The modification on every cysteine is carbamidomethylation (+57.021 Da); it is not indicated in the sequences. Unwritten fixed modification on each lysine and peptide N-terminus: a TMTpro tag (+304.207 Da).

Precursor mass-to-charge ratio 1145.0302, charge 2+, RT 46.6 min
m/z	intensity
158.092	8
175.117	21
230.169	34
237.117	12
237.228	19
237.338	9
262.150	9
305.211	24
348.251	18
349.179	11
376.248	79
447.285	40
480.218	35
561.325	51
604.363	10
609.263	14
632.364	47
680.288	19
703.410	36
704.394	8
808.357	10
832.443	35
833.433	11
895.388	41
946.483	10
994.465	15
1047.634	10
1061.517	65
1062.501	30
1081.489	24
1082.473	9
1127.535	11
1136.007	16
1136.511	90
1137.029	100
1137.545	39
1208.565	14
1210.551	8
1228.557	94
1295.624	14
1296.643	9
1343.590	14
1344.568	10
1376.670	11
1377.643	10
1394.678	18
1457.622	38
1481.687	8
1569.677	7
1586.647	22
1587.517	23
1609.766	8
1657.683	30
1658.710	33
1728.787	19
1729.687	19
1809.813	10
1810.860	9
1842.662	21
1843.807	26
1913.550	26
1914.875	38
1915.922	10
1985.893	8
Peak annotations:
* 158.09 = y1-NH3
* 175.12 = y1
* 262.15 = y2
* 305.21 = tag ion
* 348.25 = a1
* 349.18 = y3
* 376.25 = b1
* 447.29 = b2
* 480.22 = y4
* 561.33 = b3
* 609.26 = y5
* 632.36 = b4
* 680.29 = y6
* 703.41 = b5
* 808.36 = y7
* 832.44 = b6
* 895.39 = y8
* 946.48 = b7
* 994.47 = y9
* 1061.52 = b8
* 1081.49 = y10
* 1136.01 = precursor-H2O++
* 1136.51 = precursor-NH3++
* 1208.57 = b9
* 1210.55 = y11-H2O
* 1228.56 = y11
* 1295.62 = b10
* 1343.59 = y12
* 1376.67 = b11-H2O
* 1377.64 = b11-NH3
* 1394.68 = b11
* 1457.62 = y13
* 1481.69 = b12
* 1586.65 = y14
* 1609.77 = b13
* 1657.68 = y15
* 1809.81 = b15
Potential peptides: {"AANAAENDFSVSQAEMSSR": "secure"}
PTMs: only the fixed ones | Molecular formula: C87[13C]7H150N26[15N]2O36S | Precursor error: -9.0 ppm | Share of listed intensity explained: 65% | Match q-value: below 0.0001 | Source protein: ATP-binding cassette sub-family F member 1 (ABCF1, Q8NE71) | Location: 276-294 | Organism: Homo sapiens | Precursor neutral mass: 2288.046 Da

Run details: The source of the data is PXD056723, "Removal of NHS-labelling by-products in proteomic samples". Organisms in this study: Homo sapiens and Bos taurus. Conditions of this sample: strain: Expi293; material: cell line tryptic peptides; treatment: Tris quench. Digestion protease: trypsin. Run on Orbitrap Ascend, fragmented with HCD.